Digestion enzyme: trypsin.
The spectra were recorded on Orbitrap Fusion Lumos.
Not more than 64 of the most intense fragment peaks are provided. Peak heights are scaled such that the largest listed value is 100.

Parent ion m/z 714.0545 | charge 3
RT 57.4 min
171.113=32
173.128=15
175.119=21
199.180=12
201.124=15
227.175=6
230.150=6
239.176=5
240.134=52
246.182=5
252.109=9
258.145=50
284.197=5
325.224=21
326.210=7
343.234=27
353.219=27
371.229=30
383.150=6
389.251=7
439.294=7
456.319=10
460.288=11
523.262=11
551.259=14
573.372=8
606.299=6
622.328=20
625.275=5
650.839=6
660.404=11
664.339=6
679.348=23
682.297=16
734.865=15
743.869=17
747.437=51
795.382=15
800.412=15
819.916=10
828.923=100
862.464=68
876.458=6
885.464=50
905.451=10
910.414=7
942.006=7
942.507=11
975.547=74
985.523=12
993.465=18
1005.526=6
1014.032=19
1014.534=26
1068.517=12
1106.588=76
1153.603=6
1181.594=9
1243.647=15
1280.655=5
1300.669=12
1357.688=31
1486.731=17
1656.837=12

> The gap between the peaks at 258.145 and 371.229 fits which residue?
Gap of 113.084 observed, consistent with residue mass 113.084 for leucine or isoleucine (L/I).

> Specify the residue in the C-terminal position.
Arginine (R)

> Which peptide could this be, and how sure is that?
IGSLIGLEGGHMIDSSLATLR
Estimated probability: 99%

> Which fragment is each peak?
mz,ion
171.113,b2
173.128,internal-SL-CO
175.119,y1
199.180,internal-LI-CO
201.124,internal-SL
227.175,internal-LI
230.150,a3
240.134,b3-H2O
252.109,internal-GGH
258.145,b3
284.197,internal-LIG
343.234,a4
353.219,b4-H2O
371.229,b4
383.150,internal-GGHM
389.251,y3
460.288,y4
573.372,y5
622.328,y11^2+
650.839,y12^2+
660.404,y6
679.348,y13^2+
734.865,y14-H2O^2+
743.869,y14^2+
747.437,y7
800.412,y15^2+
819.916,y16-H2O^2+
828.923,y16^2+
862.464,y8
876.458,b18^2+
885.464,y17^2+
942.006,y18^2+
942.507,y18^2+ 13C
975.547,y9
985.523,y19^2+
1005.526,y20-NH3^2+
1014.032,y20^2+
1014.534,y20^2+ 13C
1106.588,y10
1243.647,y11
1300.669,y12
1357.688,y13
1486.731,y14
1656.837,y16

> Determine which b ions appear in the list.
b2, b3, b4 and b18.

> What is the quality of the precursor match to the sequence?
A theoretical m/z of 714.0525 puts the error at +2.7 ppm.

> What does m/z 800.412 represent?
It is y15^2+ at m/z 800.412: the last 15 residues (LEGGHMIDSSLATLR), charge 2+.

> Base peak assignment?
mz=828.923; ion=y16^2+; description=the last 16 residues (GLEGGHMIDSSLATLR), charge 2+